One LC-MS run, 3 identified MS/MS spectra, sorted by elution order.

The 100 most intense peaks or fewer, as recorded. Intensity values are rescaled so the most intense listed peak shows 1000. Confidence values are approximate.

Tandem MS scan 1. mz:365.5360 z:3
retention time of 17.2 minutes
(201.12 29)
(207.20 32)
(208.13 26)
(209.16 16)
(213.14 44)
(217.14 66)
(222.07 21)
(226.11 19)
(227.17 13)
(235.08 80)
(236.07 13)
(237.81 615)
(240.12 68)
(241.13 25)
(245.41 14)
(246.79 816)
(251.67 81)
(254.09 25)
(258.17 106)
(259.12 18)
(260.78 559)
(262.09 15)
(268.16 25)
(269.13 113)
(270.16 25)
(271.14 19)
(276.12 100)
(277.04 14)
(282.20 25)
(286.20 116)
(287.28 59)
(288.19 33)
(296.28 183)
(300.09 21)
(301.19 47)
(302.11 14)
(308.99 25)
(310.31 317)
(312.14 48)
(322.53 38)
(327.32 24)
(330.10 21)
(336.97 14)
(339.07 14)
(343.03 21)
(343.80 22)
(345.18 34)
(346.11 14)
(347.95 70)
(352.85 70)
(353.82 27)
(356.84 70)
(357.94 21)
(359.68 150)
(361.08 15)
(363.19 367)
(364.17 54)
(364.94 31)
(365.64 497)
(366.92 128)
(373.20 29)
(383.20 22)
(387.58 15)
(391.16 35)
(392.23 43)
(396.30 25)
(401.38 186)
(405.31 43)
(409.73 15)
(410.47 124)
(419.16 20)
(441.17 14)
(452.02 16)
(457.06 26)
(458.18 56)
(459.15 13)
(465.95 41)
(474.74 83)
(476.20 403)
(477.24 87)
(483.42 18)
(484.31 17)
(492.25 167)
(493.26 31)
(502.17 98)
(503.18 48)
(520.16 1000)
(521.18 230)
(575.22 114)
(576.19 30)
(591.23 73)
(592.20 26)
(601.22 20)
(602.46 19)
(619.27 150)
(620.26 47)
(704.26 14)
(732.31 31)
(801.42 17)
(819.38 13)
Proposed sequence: ERPHVLSEK
P(correct): 0.99
Intensity explained: 50%
Species: Bacillus subtilis
Measured neutral mass: 1093.586 Da
Fragment ions: b4-18^2+ (251.67) | a2 or y2-18 (258.17) | b4^2+ (260.78) | b2-17 (269.13) | y2 (276.12) | b2 (286.20) | b5^2+ (310.31) | parent-18^3+ (359.68) | y3 (363.19) | y3 iso1 (364.17) | b3 (383.20) | b7-18^2+ (401.38) | b7^2+ (410.47) | y4 (476.20) | y4 iso1 (477.24) | b4-18 (502.17) | b4 (520.16) | b4 iso1 (521.18) | y5 (575.22) | y5 iso1 (576.19) | b5 (619.27) | b5 iso1 (620.26) | b6 (732.31)

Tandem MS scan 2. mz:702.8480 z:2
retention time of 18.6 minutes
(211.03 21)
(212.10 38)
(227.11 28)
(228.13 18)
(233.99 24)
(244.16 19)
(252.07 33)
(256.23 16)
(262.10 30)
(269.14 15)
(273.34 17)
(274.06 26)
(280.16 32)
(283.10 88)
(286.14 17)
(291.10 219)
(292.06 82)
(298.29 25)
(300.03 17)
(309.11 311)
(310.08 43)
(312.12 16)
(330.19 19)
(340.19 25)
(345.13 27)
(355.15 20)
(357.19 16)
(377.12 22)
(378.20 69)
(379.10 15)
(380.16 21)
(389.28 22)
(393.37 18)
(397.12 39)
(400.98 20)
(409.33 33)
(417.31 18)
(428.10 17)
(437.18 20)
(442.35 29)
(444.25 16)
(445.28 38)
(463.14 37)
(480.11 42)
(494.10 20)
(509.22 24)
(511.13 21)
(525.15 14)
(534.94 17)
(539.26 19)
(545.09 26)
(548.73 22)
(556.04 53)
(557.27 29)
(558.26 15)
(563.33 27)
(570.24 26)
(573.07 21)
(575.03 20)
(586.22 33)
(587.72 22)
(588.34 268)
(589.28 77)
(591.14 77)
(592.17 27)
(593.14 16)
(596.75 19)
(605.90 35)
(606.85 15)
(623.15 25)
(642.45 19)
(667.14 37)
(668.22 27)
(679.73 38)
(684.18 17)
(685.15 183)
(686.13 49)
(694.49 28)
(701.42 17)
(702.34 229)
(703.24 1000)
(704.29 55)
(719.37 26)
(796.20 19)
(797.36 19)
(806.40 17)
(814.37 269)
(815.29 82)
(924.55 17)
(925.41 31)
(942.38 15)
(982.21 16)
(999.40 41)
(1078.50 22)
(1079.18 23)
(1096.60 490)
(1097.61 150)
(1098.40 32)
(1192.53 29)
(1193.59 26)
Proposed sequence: GHNPGQPEPLSGSK
P(correct): 0.99
Intensity explained: 40%
Species: Bacillus subtilis
Measured neutral mass: 1403.681 Da
Fragment ions: y3-17 (274.06) | y3 (291.10) | b3 (309.11) | y4 (378.20) | y4 iso1 (379.10) | b5 (463.14) | a6 (563.33) | y6 (588.34) | y6 iso1 (589.28) | b6 (591.14) | b6 iso1 (592.17) | y8 (814.37) | y8 iso1 (815.29) | y9-17 (925.41) | y9 (942.38) | y10 (999.40) | y11-18 (1078.50) | y11 (1096.60) | y11 iso1 (1097.61) | y12-18 (1192.53)

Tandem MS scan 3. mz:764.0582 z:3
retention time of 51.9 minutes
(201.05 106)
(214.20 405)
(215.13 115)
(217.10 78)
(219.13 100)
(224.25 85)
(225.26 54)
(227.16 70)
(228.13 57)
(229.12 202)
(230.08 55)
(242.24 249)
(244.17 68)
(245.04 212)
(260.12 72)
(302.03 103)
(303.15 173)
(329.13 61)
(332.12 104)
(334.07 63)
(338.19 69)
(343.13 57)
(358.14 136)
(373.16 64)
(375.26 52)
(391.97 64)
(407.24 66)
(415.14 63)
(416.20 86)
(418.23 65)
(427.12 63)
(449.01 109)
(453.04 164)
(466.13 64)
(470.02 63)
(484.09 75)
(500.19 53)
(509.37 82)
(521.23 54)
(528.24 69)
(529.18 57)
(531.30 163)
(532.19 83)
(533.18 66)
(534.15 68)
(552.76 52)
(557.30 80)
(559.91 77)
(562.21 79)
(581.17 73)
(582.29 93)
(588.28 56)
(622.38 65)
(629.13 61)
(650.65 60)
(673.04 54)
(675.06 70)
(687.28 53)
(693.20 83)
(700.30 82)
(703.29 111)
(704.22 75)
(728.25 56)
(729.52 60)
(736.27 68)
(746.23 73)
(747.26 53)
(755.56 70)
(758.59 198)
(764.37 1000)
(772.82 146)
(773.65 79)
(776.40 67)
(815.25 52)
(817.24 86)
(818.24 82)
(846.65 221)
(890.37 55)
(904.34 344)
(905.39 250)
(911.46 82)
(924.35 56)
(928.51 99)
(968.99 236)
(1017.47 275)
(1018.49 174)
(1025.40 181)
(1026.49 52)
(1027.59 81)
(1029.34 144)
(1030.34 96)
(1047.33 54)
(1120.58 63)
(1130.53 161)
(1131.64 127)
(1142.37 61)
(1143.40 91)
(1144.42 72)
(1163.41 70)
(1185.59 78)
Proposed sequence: QIIDEFGEDILLSNGDIDRK
P(correct): 0.99
Intensity explained: 28%
Species: Bacillus subtilis
Measured neutral mass: 2289.153 Da
Fragment ions: a2 (214.20) | y2 (303.15) | b3-17 (338.19) | y3 (418.23) | y4 (531.30) | y11^2+ (622.38) | y6 (703.29) | b6 (746.23) | y14^2+ (772.82) | y15^2+ (846.65) | y8 (904.34) | y8 iso1 (905.39) | y9 (1017.47) | y9 iso1 (1018.49) | y18^2+ (1025.40) | b9 (1047.33) | y10 (1130.53) | y10 iso1 (1131.64)

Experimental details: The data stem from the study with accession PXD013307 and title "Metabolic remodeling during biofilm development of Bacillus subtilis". The sample was obtained from Bacillus subtilis subsp. subtilis NCIB 3610 = ATCC 6051 = DSM 10. Conditions of this sample: strain: NCIB 3610; material: pellicle biofilm cells; time: 32 h. Peptides were produced with trypsin as the protease. Fragmentation = HCD. MS2 resolution: low (0.5 m/z tolerance).